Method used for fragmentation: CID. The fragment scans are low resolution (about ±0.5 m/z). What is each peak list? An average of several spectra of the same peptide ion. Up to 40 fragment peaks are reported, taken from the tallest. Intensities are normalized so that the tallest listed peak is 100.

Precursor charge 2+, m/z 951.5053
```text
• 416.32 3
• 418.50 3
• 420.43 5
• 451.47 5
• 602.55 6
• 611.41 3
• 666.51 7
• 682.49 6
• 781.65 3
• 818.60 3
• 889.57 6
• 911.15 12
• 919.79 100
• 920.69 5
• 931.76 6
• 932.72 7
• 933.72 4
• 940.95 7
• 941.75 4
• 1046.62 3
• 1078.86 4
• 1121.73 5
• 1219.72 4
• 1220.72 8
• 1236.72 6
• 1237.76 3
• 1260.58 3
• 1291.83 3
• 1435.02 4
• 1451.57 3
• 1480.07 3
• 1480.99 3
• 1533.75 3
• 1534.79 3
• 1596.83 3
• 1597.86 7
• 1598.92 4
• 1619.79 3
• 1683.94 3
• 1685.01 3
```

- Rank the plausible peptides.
  [iTRAQ8plex]-VM[Oxidation]DQNNVVAC[Carbamidomethyl]K[iTRAQ8plex] (prob. 99%)

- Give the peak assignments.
  1220.72: b8
666.51: b3
1236.72: y8
682.49: y3
451.47: y1
1121.73: b7
1219.72: y8-NH3
1291.83: b9
1237.76: y8 isotope
1480.99: y10-H2O
781.65: y4
611.41: y2

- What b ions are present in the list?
  b3, b7, b8 and b9.

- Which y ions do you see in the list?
  y1, y2, y3, y4 and y8.